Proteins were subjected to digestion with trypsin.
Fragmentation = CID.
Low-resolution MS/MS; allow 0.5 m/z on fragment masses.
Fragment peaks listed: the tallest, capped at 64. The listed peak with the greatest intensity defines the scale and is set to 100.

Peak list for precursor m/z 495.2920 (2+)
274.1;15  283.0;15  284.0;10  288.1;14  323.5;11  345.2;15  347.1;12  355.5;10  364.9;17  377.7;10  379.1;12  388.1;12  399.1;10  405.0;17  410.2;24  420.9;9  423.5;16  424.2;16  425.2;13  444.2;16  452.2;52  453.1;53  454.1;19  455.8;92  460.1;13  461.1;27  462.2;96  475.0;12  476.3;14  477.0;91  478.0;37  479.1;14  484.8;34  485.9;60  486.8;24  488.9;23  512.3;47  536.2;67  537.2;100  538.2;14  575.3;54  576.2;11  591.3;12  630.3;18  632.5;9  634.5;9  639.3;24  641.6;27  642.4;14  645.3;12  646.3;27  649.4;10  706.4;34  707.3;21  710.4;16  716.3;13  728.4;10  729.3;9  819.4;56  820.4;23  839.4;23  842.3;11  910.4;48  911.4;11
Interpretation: AVLDFVAVR
Confidence: 0.90
Modifications: none
Chemical formula: C46H76N12O12
Theoretical neutral mass: 988.5706 Da
Error: -1.1 ppm
Backbone bonds with an ion: 6 of 8
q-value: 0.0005
Observed mass: 988.569 Da
Fragment ions: {"274.1": "y2", "345.2": "y3", "444.2": "y4", "485.9": "precursor-H2O²⁺", "591.3": "y5", "645.3": "b6", "706.4": "y6", "716.3": "b7", "819.4": "y7", "820.4": "y7 isotope"}